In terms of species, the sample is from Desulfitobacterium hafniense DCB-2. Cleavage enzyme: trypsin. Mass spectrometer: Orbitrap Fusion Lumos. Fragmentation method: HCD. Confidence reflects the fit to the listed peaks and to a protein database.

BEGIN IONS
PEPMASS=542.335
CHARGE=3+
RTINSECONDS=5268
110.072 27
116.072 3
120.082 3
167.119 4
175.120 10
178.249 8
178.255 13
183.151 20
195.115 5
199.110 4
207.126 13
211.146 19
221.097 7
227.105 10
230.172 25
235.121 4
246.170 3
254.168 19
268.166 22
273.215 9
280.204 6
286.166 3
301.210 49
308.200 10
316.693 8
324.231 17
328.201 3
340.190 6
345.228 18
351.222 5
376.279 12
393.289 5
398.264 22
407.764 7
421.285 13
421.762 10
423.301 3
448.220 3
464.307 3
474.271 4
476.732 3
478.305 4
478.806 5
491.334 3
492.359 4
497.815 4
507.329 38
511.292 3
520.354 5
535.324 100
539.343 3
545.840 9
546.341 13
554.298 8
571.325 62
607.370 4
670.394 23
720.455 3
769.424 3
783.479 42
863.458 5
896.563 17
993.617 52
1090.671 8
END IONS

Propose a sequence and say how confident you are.
(tmt)-APHPPILVPEIGR 0.99

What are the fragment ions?
175.120 = y1+; 345.228 = y3+; 474.271 = y4+; 571.325 = y5+; 286.166 = y5++; 670.394 = y6+; 783.479 = y7+; 896.563 = y8+; 993.617 = y9+; 1090.671 = y10+; 545.840 = y10++; 301.210 = b1+; 398.264 = b2+; 535.324 = b3+; 268.166 = b3++; 316.693 = b4++; 421.762 = b6++; 478.305 = b7++; 328.201 = y3-NH3+; 554.298 = y5-NH3+; 273.215 = a1+; 507.329 = a3+; 167.119 = int PP-CO; 183.151 = int PI-CO; 195.115 = int PP; 199.110 = int PE-CO; 207.126 = int PH-CO; 211.146 = int PI; 227.105 = int PE; 235.121 = int PH; 308.200 = int PPI; 324.231 = int PIL; 340.190 = int PEI; 421.285 = int PPIL; 423.301 = int PILV; 520.354 = int PPILV; 110.072 = imm(H); 230.172 = intact tag; 478.806 = b7++ iso1

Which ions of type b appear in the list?
b1, b2, b3, b4, b6 and b7.

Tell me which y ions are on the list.
y1, y3, y4, y5, y6, y7, y8, y9 and y10.

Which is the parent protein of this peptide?
AMMECR1 domain protein (Dhaf_2680, B8FW94), residues 9 to 21.